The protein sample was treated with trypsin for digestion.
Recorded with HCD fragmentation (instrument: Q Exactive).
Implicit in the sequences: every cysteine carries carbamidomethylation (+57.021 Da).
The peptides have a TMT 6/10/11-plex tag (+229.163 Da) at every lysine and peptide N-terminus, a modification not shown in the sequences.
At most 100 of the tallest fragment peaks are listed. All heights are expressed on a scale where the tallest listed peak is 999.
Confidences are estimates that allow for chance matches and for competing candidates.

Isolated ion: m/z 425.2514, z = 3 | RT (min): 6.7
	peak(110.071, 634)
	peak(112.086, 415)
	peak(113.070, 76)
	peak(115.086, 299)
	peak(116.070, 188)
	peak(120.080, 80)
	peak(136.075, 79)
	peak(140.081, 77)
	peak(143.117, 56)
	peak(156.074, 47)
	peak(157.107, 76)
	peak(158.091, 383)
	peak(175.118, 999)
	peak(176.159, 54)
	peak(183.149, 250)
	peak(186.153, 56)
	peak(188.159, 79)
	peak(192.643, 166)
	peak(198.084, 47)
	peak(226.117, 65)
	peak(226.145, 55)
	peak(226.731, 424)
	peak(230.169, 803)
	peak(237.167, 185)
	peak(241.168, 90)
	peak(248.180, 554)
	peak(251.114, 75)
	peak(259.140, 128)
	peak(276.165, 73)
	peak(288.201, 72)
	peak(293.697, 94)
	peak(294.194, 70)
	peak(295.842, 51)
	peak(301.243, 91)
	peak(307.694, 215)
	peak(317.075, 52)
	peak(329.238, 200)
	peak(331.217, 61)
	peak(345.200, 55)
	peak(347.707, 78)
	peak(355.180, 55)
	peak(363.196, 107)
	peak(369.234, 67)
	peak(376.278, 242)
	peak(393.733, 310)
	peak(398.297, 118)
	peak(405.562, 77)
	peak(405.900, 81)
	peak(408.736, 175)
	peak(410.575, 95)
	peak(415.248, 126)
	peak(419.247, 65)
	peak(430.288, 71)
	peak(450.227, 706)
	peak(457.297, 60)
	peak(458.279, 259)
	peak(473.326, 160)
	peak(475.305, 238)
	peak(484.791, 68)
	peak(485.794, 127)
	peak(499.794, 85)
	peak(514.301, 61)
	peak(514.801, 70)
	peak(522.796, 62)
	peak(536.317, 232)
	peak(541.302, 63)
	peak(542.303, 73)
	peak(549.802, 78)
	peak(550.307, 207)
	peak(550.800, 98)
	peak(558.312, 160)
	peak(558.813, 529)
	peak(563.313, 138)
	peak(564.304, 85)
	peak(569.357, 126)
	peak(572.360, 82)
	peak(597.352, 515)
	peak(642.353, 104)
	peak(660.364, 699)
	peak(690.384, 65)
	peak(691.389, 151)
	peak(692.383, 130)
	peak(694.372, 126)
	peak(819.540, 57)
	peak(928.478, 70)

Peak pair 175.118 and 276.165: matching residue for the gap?
Here the gap is 101.047, a match for threonine (T) with its residue mass of 101.048.

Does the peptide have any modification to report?
No, none to report.

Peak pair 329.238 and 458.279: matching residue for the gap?
Observed difference: 129.041. Matching residue: glutamate (E). Residue mass: 129.043.

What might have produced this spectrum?
VERPISSTR (prob. 99%)

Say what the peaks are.
- 112.086: R-NH3 immonium
- 157.107: y1-H2O
- 158.091: y1-NH3
- 175.118: y1
- 230.169: intact tag
- 259.140: y2-NH3
- 276.165: y2
- 301.243: a1
- 307.694: b3²⁺
- 329.238: b1
- 347.707: b4-NH3²⁺
- 363.196: y3
- 408.736: y7²⁺
- 419.247: precursor-H2O³⁺
- 430.288: a2
- 450.227: y4
- 458.279: b2
- 499.794: b7²⁺
- 563.313: y5
- 597.352: b3-NH3
- 642.353: y6-H2O
- 660.364: y6
- 928.478: y8-NH3

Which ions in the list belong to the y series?
y1, y2, y3, y4, y5, y6 and y7.

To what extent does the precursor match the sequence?
Theoretical m/z 425.2524; mass error -2.3 ppm.